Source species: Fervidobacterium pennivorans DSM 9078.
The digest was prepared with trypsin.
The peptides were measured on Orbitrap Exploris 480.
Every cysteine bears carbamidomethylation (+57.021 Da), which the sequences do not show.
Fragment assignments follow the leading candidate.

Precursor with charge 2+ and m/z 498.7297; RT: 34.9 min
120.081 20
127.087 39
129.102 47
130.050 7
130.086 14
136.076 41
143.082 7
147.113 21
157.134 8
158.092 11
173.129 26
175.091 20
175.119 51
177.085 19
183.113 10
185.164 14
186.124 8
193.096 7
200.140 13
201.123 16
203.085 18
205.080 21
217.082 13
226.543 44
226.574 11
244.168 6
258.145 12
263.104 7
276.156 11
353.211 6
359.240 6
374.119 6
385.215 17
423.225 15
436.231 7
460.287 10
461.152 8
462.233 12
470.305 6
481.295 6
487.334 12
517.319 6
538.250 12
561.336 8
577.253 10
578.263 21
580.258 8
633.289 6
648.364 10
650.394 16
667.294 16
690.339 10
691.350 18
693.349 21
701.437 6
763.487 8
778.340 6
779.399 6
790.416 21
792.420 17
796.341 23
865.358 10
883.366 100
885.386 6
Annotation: {"y1 +K": 147.113, "y2 +E": 276.156, "y3 +F": 423.225, "y4 +D": 538.250, "y5 +E": 667.294, "y6 +E": 796.341, "y7 +S": 883.366, "b2 +IS": 201.123, "y1-H2O": 129.102, "y1-NH3": 130.086, "y2-H2O": 258.145, "y7-H2O": 865.358, "b2-H2O": 183.113, "a2": 173.129, "EED internal": 374.119, "SEED internal": 461.152, "imm. F": 120.081}
Possible identities: {"ISEEDFEK": "99%"}
Modifications: none; Elemental formula: C43H65N9O18; Theoretical neutral mass: 995.4448 Da; Error: +0.1 ppm; Explained intensity: 36%; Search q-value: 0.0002; Taxon: Fervidobacterium pennivorans; Measured neutral mass: 995.445 Da; Order taken from the database: none